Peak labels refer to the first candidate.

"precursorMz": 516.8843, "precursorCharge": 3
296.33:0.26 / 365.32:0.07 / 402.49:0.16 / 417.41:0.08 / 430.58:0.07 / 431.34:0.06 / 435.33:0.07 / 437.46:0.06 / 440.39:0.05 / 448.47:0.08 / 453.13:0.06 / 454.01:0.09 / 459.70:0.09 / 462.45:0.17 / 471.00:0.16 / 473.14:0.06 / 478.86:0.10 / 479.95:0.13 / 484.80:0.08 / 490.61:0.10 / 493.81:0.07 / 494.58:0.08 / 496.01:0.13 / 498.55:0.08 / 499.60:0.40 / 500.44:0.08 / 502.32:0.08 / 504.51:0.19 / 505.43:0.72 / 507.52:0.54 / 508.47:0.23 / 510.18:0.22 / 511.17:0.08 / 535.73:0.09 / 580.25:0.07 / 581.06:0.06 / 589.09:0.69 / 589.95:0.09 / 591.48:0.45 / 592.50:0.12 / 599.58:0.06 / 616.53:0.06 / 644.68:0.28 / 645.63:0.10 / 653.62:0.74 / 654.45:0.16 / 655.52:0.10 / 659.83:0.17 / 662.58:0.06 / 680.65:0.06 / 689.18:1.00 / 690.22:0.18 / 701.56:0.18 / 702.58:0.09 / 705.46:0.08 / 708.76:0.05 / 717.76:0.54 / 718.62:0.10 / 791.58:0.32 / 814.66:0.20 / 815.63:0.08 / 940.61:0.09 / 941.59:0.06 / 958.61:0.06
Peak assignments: {"591.48": "y5", "296.33": "y5^2", "705.46": "y6", "507.52": "y9^2", "589.09": "y10^2", "653.62": "y11^2", "689.18": "y12^2", "717.76": "y13^2", "479.95": "b9^2", "592.50": "y5 isotope"}
Proposed peptide: NGAEYHGN(+0.98)NPEMSK (prob. 0.50) or NGAEYHGNN(+0.98)PEMSK (prob. 0.15) or N(+0.98)GAEYHGNNPEMSK (prob. 0.15) or something unlisted (prob. 0.20)

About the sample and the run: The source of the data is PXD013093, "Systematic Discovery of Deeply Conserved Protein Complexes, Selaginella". Sample origin: Selaginella moellendorffii. Protease: trypsin. The data come from Orbitrap Fusion Lumos. MS2 resolution: low (0.5 m/z tolerance).